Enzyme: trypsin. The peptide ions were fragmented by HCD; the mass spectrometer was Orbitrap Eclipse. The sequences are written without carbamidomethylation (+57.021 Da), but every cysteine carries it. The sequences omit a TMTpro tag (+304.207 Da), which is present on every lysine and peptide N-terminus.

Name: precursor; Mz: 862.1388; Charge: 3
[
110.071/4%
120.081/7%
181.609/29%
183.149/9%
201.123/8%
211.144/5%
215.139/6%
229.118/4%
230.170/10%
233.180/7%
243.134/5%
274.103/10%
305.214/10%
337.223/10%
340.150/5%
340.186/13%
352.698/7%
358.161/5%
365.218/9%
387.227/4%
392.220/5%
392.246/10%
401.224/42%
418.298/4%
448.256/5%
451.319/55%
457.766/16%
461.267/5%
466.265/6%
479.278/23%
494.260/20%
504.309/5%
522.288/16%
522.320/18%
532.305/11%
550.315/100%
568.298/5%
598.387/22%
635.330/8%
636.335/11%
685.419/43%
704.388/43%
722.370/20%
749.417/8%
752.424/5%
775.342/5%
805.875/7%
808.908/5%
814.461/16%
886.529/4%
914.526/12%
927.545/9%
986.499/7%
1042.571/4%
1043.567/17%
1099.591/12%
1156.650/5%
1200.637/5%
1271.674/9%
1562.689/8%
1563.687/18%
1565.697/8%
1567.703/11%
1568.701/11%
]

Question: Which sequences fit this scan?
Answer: SSAPGPLELDLTGDLESFK [99%]

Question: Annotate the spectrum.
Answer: 120.081 -> imm F | 183.149 -> int PL-CO | 201.123 -> int LD-CO | 211.144 -> int PL | 215.139 -> int LT | 229.118 -> int LD | 243.134 -> int LE | 274.103 -> int TGD | 305.214 -> tag ion | 340.150 -> int ELD-H2O | 340.186 -> int PLE | 358.161 -> int ELD | 365.218 -> int PGPL | 392.246 -> b1 | 451.319 -> y1 | 461.267 -> b2-H2O | 479.278 -> b2 | 494.260 -> int PGPLE | 522.320 -> a3 | 532.305 -> b3-H2O | 550.315 -> b3 | 568.298 -> int PLELD | 598.387 -> y2 | 685.419 -> y3 | 704.388 -> b5 | 814.461 -> y4 | 886.529 -> a7 | 914.526 -> b7 | 927.545 -> y5 | 1042.571 -> y6 | 1043.567 -> b8 | 1099.591 -> y7 | 1156.650 -> b9 | 1200.637 -> y8 | 1271.674 -> b10

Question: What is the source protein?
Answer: Rho GDP-dissociation inhibitor 1 (ARHGDIA, P52565), residues 80 to 98.